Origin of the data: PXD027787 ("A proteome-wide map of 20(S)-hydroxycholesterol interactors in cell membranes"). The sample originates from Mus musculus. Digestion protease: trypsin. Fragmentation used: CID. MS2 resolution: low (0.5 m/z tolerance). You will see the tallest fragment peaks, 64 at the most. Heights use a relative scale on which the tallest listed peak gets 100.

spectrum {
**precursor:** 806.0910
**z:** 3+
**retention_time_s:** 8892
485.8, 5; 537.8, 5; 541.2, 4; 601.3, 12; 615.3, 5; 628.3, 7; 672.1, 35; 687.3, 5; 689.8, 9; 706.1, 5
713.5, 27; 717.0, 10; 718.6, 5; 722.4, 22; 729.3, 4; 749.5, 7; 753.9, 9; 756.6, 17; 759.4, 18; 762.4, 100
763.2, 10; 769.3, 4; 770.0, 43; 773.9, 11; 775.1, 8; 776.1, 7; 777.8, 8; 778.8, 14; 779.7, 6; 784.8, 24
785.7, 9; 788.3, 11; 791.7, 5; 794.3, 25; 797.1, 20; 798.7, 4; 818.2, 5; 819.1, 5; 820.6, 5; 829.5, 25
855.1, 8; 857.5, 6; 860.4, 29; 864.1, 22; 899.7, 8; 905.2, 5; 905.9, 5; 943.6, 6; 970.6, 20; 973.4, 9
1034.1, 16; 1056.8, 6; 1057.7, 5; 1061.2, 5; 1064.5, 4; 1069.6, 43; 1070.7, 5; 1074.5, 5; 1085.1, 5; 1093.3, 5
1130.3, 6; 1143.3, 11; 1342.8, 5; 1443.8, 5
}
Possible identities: {"[+229.1629]-EISQLGISGDITLTSANHAM[+15.9949]I": 0.99}
Molecular formula: C100[13C]4H175N26[15N]O36S
Calculated monoisotopic mass: 2415.2518 Da
Matched intensity: 49%
Bonds covered: 12 of 20
Protein match: Galectin-3 (Lgals3, P16110)
Observed mass: 2415.251 Da
Peak annotations:
- 1069.6: b19²⁺
- 770.0: b13-H2O²⁺
- 672.1: b11²⁺
- 860.4: y8
- 713.5: b12-H2O²⁺
- 829.5: b14²⁺ or a6
- 722.4: b12²⁺
- 864.1: b15-H2O²⁺
- 970.6: b7
- 759.4: y7
- 1034.1: b18²⁺
- 778.8: b13²⁺
- 601.3: y5
- 1143.3: b20²⁺
- 973.4: y9
- 899.7: b16-H2O²⁺
- 857.5: b6
- 1342.8: b11
- 1443.8: b12
- 615.3: b10²⁺
- 1074.5: y10
- 687.3: b4
- 537.8: y10²⁺
- 820.6: b14-H2O²⁺
- 541.2: b3-H2O